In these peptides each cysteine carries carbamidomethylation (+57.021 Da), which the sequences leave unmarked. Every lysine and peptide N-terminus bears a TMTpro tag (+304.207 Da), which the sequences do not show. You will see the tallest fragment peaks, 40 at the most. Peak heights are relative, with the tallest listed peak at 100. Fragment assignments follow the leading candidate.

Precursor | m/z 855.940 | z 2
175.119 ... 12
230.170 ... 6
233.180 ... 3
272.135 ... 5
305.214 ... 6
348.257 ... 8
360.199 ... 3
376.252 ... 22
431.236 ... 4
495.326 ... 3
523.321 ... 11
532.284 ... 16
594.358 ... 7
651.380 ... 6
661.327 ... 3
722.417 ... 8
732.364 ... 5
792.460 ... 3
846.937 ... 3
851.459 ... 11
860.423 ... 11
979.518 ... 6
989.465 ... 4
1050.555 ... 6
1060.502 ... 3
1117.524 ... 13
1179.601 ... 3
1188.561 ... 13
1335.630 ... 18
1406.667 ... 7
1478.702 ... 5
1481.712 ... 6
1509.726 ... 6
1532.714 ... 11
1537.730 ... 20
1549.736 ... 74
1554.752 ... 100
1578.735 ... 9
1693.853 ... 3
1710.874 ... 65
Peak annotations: 175.12 is y1, 360.20 is y3, 431.24 is y4, 532.28 is y5, 661.33 is y6, 732.36 is y7, 860.42 is y8, 989.47 is y9, 1060.50 is y10, 1117.52 is y11, 1188.56 is y12, 1335.63 is y13, 376.25 is b1, 523.32 is b2, 594.36 is b3, 651.38 is b4, 722.42 is b5, 851.46 is b6, 979.52 is b7, 1050.56 is b8, 1179.60 is b9, 272.14 is y2-NH3, 348.26 is a1, 495.33 is a2, 846.94 is parent-H2O++, 1710.87 is parent, 305.21 is whole tag
Top candidate: AFAGAEQAETAANR
Match confidence: very strong
Alternatives: none found
PTMs: only the fixed ones; Formula: C66[13C]7H116N20[15N]2O25; Calculated mass: 1709.8658 Da; Intensity explained: 52%; Bonds covered: 12 of 13; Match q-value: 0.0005; Precursor neutral mass: 1709.865 Da; Termini: one end was not made by the enzyme; Order not fixed by the main ion series: A12-N13

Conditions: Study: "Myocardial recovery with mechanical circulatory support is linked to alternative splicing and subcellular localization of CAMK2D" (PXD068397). The sample under study is from Homo sapiens. Digest: trypsin. The instrument was Q Exactive HF-X. Multiply charged fragments may be listed at their singly charged m/z, since the data were charge-deconvoluted.